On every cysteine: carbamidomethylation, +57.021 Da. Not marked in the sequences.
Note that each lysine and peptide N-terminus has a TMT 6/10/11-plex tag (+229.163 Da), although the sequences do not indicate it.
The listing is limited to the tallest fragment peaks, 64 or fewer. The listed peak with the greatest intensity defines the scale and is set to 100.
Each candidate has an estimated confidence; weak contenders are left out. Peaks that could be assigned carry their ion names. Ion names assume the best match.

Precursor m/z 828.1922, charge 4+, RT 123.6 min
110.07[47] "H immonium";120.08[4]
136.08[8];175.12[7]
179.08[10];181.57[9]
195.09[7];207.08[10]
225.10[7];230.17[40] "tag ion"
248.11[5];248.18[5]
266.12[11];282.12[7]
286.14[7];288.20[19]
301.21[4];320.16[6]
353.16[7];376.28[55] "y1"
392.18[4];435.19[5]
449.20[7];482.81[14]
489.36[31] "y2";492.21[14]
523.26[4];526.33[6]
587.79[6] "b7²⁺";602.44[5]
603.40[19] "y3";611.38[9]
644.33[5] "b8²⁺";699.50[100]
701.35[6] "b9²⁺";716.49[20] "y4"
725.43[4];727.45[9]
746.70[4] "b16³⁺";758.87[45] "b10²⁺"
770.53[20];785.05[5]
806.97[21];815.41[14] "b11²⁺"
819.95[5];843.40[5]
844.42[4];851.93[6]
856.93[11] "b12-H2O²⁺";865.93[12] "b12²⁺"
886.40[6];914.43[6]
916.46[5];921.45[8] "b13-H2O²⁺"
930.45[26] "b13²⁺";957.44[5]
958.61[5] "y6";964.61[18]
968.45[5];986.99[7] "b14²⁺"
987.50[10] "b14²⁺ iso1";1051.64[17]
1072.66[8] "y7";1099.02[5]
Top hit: CERLEEQLNDLTELHQNEILNLK (confident)
Explained intensity: 46%; Backbone bonds with an ion: 14 of 22; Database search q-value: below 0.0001; Neutral mass: 3308.740 Da

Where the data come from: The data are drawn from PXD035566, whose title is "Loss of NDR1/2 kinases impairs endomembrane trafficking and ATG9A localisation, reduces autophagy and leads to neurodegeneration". The sample originates from Mus musculus. The sample: strain: C57BL/6J background; material: hippocampus; time: postnatal day 20; extract: total proteome (phospho-enrichment flow-through), high-pH reversed-phase fraction; tmt mix: 5 control and 5 Ndr1/2 double knockout hippocampi; fraction: high-pH fraction 4. The peptides result from digestion with trypsin. Run on Orbitrap Eclipse, fragmented with HCD.